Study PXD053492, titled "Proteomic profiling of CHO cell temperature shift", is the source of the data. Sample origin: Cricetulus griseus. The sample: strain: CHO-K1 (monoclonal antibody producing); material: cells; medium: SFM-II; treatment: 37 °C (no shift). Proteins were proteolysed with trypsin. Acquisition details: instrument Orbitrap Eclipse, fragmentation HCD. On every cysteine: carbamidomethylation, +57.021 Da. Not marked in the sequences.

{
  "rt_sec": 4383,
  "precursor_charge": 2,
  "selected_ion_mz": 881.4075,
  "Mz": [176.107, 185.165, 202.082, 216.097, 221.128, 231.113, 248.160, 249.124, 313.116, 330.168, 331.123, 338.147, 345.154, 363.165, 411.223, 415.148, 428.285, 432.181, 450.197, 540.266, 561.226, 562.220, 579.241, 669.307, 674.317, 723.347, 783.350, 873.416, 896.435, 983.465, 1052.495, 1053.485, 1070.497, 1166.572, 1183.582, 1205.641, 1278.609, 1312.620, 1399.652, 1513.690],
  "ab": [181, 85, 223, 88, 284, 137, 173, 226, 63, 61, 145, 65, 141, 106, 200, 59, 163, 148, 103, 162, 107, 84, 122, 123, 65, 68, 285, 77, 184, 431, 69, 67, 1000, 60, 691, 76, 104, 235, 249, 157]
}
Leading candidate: FTNSELSSLNEEYTK - 99%
Modifications: none
Molecular formula: C76H116N18O30
Precursor error: -5.7 ppm
Matched intensity: 82%
Cleavages seen: 12 of 14
Observed mass: 1760.800 Da
Order not fixed by the main ion series: F1-T2, T14-K15
Ions assigned: internal-NS 202.082 | internal-TN 216.097 | a2+ 221.128 | b2-H2O+ 231.113 | y2+ 248.160 | b2+ 249.124 | internal-NSE-H2O 313.116 | internal-SEL 330.168 | internal-NSE 331.123 | b3-H2O+ 345.154 | b3+ 363.165 | y3+ 411.223 | b4+ 450.197 | y4+ 540.266 | b5-H2O+ 561.226 | b5+ 579.241 | y5+ 669.307 | b6-H2O+ 674.317 | y6+ 783.350 | y7+ 896.435 | y8+ 983.465 | y9-H2O+ 1052.495 | y9+ 1070.497 | y10+ 1183.582 | y11+ 1312.620 | y12+ 1399.652 | y13+ 1513.690